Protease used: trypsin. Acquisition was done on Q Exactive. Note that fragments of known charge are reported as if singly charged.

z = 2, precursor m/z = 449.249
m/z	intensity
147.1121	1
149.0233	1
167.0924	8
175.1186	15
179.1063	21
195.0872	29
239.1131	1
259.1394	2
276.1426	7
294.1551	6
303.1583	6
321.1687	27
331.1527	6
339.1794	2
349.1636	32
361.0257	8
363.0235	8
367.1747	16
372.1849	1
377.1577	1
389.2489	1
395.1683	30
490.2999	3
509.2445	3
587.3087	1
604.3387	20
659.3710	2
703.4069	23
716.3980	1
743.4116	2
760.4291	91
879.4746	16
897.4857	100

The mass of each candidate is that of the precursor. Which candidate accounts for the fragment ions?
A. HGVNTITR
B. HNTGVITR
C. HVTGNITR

HGVNTITR, option A.

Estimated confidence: firm
Identified fragments:
y1: 175.12
y3: 389.25
y4: 490.30
y5: 604.34
y6: 703.41
y7: 760.43
b2: 195.09
b3: 294.16
b5: 509.24
y2-17: 259.14
y5-17: 587.31
b3-18: 276.14
b6-17^2: 303.16
a2: 167.09
precursor: 897.49
GVNT internal: 372.18